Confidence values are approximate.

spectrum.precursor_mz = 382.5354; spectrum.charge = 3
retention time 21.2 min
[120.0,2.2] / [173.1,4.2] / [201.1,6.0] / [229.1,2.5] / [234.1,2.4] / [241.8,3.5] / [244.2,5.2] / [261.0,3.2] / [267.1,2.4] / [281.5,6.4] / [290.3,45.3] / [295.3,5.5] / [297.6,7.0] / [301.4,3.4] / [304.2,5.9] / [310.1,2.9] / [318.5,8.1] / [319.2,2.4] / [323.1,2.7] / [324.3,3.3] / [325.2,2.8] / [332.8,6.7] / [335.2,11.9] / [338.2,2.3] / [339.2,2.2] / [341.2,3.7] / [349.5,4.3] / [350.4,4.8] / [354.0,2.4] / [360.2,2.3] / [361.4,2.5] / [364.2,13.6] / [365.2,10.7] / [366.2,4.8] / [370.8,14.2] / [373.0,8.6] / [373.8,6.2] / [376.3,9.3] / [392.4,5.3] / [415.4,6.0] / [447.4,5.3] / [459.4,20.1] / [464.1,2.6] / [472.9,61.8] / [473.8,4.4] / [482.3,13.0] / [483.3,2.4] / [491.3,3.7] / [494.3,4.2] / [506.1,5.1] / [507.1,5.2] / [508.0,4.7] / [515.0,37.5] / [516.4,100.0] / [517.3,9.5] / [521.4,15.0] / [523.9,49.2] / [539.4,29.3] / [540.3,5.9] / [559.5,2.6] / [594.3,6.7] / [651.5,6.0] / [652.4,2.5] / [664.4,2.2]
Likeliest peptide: VEHQLGFTSK
Estimated confidence: almost certain
Precursor error: -2.9 ppm; Matched intensity: 29%; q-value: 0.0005; Measured neutral mass: 1144.584 Da; Order not fixed by the main ion series: H3-Q4, S9-K10
Fragment annotation:
[120.0,2.2] Imm-F / [173.1,4.2] n/a / [201.1,6.0] n/a / [229.1,2.5] b2 / [234.1,2.4] y2 / [241.8,3.5] n/a / [244.2,5.2] n/a / [261.0,3.2] n/a / [267.1,2.4] n/a / [281.5,6.4] n/a / [290.3,45.3] n/a / [295.3,5.5] n/a / [297.6,7.0] n/a / [301.4,3.4] n/a / [304.2,5.9] n/a / [310.1,2.9] n/a / [318.5,8.1] n/a / [319.2,2.4] n/a / [323.1,2.7] n/a / [324.3,3.3] n/a / [325.2,2.8] n/a / [332.8,6.7] n/a / [335.2,11.9] y3 / [338.2,2.3] a3 / [339.2,2.2] n/a / [341.2,3.7] n/a / [349.5,4.3] n/a / [350.4,4.8] n/a / [354.0,2.4] n/a / [360.2,2.3] n/a / [361.4,2.5] n/a / [364.2,13.6] n/a / [365.2,10.7] n/a / [366.2,4.8] n/a / [370.8,14.2] n/a / [373.0,8.6] n/a / [373.8,6.2] n/a / [376.3,9.3] n/a / [392.4,5.3] n/a / [415.4,6.0] n/a / [447.4,5.3] n/a / [459.4,20.1] y8^2 / [464.1,2.6] n/a / [472.9,61.8] n/a / [473.8,4.4] n/a / [482.3,13.0] y4 / [483.3,2.4] y4 iso1 / [491.3,3.7] n/a / [494.3,4.2] b4 / [506.1,5.1] n/a / [507.1,5.2] n/a / [508.0,4.7] n/a / [515.0,37.5] y9-18^2 / [516.4,100.0] n/a / [517.3,9.5] n/a / [521.4,15.0] n/a / [523.9,49.2] y9^2 / [539.4,29.3] y5 / [540.3,5.9] y5 iso1 / [559.5,2.6] n/a / [594.3,6.7] n/a / [651.5,6.0] n/a / [652.4,2.5] n/a / [664.4,2.2] b6

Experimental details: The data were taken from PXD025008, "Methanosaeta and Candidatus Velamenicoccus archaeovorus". Sample conditions: run type: fraction series; organism: Methanosaeta and Candidatus Velamenicoccus archaeovorus (enrichment culture); material: cells; medium: methanogenic medium with limonene as carbon source; fraction: gel slice 02. Protease: trypsin. Fragmentation was carried out by CID, with LTQ Orbitrap Velos as the instrument. MS2 resolution: low (0.5 m/z tolerance).